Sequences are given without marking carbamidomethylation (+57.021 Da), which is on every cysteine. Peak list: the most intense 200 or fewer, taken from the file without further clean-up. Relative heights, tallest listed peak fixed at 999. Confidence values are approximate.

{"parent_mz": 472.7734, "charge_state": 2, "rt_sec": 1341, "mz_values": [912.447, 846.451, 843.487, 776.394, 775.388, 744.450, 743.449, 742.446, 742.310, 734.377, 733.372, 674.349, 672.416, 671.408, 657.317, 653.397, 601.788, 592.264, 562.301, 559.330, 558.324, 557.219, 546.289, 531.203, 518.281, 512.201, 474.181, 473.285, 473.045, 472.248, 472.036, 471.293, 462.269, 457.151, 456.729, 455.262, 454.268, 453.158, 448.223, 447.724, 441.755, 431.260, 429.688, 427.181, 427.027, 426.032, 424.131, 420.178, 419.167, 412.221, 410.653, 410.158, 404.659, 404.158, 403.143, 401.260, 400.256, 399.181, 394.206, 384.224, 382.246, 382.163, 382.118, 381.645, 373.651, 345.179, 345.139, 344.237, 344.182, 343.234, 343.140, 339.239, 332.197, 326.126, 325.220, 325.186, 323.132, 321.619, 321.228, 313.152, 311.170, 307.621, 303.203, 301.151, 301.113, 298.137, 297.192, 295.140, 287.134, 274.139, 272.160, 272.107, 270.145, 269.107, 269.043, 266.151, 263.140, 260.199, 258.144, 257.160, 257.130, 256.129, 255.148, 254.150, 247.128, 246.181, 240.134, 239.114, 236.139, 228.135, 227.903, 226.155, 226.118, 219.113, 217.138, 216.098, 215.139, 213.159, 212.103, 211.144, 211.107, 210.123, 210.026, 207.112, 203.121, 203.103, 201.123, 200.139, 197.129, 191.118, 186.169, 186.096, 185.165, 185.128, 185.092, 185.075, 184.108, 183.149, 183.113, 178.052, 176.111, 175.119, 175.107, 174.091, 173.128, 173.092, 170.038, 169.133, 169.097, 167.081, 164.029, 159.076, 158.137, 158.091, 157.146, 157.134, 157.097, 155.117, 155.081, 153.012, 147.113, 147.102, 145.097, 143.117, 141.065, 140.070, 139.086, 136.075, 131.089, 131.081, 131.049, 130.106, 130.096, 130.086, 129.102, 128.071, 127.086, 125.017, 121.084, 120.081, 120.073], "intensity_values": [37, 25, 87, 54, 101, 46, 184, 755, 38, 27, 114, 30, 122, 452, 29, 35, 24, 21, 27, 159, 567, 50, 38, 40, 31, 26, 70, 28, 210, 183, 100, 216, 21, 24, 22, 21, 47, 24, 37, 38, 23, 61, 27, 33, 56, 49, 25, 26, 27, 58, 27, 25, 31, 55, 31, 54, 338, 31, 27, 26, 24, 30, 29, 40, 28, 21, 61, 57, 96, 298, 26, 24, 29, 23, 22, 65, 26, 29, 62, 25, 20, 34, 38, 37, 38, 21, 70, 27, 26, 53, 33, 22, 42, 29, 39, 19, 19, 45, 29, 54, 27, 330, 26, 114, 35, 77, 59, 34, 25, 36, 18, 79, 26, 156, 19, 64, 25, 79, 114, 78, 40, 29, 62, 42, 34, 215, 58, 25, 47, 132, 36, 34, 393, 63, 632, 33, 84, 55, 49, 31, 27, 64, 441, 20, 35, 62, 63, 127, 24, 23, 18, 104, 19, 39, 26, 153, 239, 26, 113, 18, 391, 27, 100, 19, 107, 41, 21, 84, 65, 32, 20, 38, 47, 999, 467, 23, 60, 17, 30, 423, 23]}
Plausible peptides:
* TTALSAGPVK: 99%
Modified residues: none
Chemical formula: C41H73N11O14
Share of listed intensity explained: 56%
Bond coverage: 8 of 9
Termini: one end was not made by the enzyme
Peak identities: y1 = 147.11, y2 = 246.18, y3 = 343.23, y4 = 400.26, y6 = 558.32, y7 = 671.41, y8 = 742.45, y9 = 843.49, b2 = 203.10, b3 = 274.14, y1-H2O = 129.10, y1-NH3 = 130.09, y4-H2O = 382.25, y5-NH3 = 454.27, y7-H2O = 653.40, b2-H2O = 185.09, b3-H2O = 256.13, a2 = 175.11, int. GP-CO = 127.09, int. SA-CO = 131.08, int. SA-H2O = 141.07, int. TA-CO = 145.10, int. GP = 155.08, int. AL-CO = 157.13, int. SA = 159.08, int. PV-CO = 169.13, int. TA = 173.09, int. LS-CO = 173.13, int. LS-H2O = 183.11, int. AL = 185.13, int. PV = 197.13, int. LS = 201.12, int. SAG = 216.10, int. AGP = 226.12, int. GPV = 254.15, int. ALS = 272.16, int. SAGP = 313.15, int. AGPV = 325.19, y1-H2O isotope = 130.11, int. AL-CO isotope = 158.14, a2 isotope = 176.11, b2-H2O isotope = 186.10, b3-H2O isotope = 257.13, y3 isotope = 344.24, y4 isotope = 401.26, y6 isotope = 559.33, y7 isotope = 672.42, y8 isotope = 743.45, y8 2nd isotope = 744.45

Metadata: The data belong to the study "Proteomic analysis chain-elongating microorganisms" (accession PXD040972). Conditions of this sample: organism: Clostridium kluyveri-dominated enrichment culture; material: cell pellet; medium: mineral medium. The enzyme used for digestion was trypsin. Mass spectrometer: Q Exactive. Fragmentation method: HCD.